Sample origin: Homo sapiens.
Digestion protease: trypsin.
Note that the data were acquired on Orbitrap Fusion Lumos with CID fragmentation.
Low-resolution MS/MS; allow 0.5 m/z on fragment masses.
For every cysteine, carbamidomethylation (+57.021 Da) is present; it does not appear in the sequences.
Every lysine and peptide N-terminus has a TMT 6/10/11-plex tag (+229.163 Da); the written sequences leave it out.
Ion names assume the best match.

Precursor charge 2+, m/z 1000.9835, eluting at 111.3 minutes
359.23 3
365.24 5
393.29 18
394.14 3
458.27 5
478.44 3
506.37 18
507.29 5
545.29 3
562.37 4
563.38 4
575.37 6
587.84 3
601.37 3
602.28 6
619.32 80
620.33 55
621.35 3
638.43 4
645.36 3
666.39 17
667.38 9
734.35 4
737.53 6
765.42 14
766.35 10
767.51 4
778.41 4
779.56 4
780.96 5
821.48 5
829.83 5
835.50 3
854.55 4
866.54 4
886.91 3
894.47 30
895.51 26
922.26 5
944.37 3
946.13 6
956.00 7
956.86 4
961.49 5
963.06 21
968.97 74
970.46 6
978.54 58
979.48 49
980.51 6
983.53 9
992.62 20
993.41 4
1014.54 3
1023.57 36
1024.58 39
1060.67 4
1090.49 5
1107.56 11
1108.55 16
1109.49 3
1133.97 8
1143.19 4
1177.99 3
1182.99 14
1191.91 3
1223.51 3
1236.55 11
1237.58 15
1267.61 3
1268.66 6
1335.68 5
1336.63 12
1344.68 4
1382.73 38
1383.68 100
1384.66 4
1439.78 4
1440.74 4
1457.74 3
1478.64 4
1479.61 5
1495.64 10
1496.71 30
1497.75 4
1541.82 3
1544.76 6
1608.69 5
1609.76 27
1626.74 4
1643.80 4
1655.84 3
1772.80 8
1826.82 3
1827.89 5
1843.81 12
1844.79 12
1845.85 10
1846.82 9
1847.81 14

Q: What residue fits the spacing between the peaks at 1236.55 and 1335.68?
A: Peak-to-peak difference 99.13; matches valine (V), residue mass 99.07.

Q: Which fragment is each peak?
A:
  619.32 y6
  978.54 y9
  1382.73 b9
  1023.57 b6
  894.47 b5
  506.37 b2
  393.29 b1
  666.39 b3
  765.42 b4
  1107.56 y10
  1236.55 y11
  1495.64 y13
  667.38 b3 13C
  602.28 y6-NH3
  737.53 a4
  365.24 a1
  507.29 b2 13C
  1090.49 y10-NH3
  1608.69 y14
  961.49 y9-NH3
  1335.68 y12
  1440.74 b10 13C
  1439.78 b10
  638.43 a3
  562.37 y5
  866.54 a5
  1478.64 y13-NH3
  734.35 y7
  394.14 b1 13C
  601.37 y6-H2O
  478.44 a2
  1826.82 b14
  1267.61 b8

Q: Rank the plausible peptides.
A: YICVEEPFDGTNTAR (confident)

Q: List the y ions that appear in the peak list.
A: y5, y6, y7, y9, y10, y11, y12, y13 and y14.

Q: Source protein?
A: Poly(A) RNA polymerase GLD2 (TENT2, Q6PIY7), residues 429 to 443.

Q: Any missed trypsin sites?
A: Zero.

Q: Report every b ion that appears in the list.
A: b1, b2, b3, b4, b5, b6, b8, b9, b10 and b14.